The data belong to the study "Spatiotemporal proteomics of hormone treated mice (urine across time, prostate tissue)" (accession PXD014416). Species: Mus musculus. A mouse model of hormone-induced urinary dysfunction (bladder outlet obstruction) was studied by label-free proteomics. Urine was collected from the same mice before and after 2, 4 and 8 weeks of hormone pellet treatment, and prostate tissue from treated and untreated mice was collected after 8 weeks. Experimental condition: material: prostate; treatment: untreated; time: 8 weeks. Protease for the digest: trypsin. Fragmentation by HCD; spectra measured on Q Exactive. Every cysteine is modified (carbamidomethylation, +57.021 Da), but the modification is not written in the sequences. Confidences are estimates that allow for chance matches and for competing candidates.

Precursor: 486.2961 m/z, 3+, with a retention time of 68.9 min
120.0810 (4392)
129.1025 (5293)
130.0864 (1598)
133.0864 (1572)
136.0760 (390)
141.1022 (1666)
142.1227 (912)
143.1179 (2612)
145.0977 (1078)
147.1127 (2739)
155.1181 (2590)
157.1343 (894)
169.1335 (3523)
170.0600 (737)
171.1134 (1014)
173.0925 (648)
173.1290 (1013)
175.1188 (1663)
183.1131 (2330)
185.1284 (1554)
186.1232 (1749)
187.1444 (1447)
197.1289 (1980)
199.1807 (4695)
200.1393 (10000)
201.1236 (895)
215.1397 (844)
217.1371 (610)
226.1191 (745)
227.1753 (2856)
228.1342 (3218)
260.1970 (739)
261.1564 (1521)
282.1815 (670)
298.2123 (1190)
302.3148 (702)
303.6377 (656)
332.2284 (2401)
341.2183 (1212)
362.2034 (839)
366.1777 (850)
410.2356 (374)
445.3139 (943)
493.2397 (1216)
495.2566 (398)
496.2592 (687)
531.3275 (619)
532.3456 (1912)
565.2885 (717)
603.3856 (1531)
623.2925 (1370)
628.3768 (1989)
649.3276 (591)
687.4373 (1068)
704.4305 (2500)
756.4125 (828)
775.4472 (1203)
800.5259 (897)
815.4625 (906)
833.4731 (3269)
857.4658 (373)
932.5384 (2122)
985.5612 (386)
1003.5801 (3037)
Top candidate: NILIAVETASLGKK
Confidence in the match: low, 50%
Not ruled out: NILIAVETASIGKK (low, 50%)
Labelled peaks, taking the likeliest candidate:
129.1025 → y1-H2O
130.0864 → y1-NH3
147.1127 → y1
200.1393 → a2
228.1342 → b2
298.2123 → internal LIA
332.2284 → y3
341.2183 → b3
445.3139 → y4
532.3456 → y5
603.3856 → y6
704.4305 → y7
815.4625 → y8-H2O
833.4731 → y8
932.5384 → y9
985.5612 → y10-H2O
1003.5801 → y10